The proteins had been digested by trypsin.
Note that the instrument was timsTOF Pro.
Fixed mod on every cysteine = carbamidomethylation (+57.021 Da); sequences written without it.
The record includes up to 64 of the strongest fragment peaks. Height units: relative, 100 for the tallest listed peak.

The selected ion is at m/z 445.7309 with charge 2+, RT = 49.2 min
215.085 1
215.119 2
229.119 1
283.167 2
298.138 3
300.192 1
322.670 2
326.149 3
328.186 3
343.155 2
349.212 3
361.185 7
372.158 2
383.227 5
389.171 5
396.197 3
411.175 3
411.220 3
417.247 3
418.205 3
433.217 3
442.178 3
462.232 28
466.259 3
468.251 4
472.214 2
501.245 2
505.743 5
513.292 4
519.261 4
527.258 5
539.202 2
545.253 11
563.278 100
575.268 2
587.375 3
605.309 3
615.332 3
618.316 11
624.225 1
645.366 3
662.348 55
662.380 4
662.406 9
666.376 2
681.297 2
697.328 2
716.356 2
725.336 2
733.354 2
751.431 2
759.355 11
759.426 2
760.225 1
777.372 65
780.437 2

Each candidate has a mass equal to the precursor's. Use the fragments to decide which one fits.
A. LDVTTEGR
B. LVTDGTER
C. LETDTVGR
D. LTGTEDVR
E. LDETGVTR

A, peptide LDVTTEGR. The number of matched b and y ions is 8 for A, 3 for B, 2 for C, 2 for D and 4 for E.

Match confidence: 0.99
Assigned peaks: 229.119 is b2; 300.192 is a3; 322.670 is y6-H2O²⁺; 328.186 is b3; 361.185 is y3; 411.220 is b4-H2O; 462.232 is y4; 563.278 is y5; 662.348 is y6; 716.356 is b7; 759.355 is y7-H2O; 777.372 is y7